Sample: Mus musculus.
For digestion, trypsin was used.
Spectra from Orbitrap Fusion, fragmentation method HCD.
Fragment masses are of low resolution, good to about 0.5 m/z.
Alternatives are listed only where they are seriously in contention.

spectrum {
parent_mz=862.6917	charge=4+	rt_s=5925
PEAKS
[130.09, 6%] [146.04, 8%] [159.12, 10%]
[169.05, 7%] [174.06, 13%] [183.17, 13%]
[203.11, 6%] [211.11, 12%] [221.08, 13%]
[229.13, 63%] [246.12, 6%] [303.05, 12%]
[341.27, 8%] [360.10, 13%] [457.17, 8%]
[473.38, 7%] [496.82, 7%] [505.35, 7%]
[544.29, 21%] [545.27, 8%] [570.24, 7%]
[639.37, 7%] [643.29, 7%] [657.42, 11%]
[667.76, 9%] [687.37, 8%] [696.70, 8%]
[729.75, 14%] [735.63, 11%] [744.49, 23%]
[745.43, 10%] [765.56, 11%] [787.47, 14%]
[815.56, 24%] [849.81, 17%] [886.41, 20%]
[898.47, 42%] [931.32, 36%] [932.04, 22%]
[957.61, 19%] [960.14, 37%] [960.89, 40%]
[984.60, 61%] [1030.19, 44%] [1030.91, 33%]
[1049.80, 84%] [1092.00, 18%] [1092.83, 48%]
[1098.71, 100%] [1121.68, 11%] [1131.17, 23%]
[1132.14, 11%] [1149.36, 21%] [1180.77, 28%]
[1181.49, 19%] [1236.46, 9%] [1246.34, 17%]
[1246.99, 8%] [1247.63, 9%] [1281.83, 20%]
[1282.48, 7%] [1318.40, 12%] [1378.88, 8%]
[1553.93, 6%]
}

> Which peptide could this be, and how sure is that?
[+42.0106]-MEGPLSVFGDRSTGEAVRSQNVMAAASIANIVK
Estimated confidence: confident, 99%

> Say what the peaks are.
y2 at 246.12 | y4 at 473.38 | y5 at 544.29 | y7 at 744.49 | y8 at 815.56 | y10 at 957.61 | y26^3 at 898.47 | y30^3 at 1030.19 | b1 at 174.06 | b2 at 303.05 | b3 at 360.10 | b4 at 457.17 | b5 at 570.24 | b12 at 1318.40 | b21^2 at 1131.17 | b22^2 at 1180.77 | b22^3 at 787.47 | b23^2 at 1246.34 | b24^2 at 1281.83 | y1-17 at 130.09 | y3-18 at 341.27 | a1 at 146.04 | b4^2 or y2-17 at 229.13 | y6 or b6 at 657.42 | y9 or y17^2 at 886.41 | y27^3 or b27^3 at 931.32 | y28^3 or b9 at 960.14 | y5 13C at 545.27 | y7 13C at 745.43

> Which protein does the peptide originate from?
T-complex protein 1 subunit alpha (Tcp1, P11983), residues 1 to 33.

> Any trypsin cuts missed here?
It contains 2, located after R11 and R18.